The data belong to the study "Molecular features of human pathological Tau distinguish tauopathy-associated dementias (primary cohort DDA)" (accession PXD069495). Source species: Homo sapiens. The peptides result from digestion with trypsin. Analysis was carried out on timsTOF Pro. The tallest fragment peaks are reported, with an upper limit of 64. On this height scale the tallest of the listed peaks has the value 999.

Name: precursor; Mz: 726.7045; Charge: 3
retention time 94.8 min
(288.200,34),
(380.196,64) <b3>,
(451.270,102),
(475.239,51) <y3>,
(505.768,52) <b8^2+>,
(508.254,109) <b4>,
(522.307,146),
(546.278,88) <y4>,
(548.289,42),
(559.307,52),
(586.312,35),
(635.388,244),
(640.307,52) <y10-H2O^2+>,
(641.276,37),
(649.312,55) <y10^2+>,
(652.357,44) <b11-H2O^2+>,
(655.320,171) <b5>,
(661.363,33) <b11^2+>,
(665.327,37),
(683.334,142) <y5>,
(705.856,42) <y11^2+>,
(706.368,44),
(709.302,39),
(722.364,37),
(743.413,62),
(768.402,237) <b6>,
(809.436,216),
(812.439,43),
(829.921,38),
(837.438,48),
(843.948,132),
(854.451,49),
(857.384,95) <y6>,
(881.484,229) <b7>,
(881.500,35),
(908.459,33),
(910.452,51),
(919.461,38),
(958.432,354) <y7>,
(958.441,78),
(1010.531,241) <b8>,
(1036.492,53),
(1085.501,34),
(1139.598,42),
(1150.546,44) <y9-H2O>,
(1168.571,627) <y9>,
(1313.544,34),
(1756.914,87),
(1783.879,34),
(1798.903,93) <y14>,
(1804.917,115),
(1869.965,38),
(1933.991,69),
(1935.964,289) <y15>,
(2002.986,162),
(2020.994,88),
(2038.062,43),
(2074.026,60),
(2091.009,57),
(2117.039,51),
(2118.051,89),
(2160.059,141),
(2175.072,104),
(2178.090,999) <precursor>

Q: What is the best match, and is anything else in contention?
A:
  (ac)-SLHQFLLEPITC(pam)HAWNR (prob. 0.99)

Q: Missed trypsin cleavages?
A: No site was missed.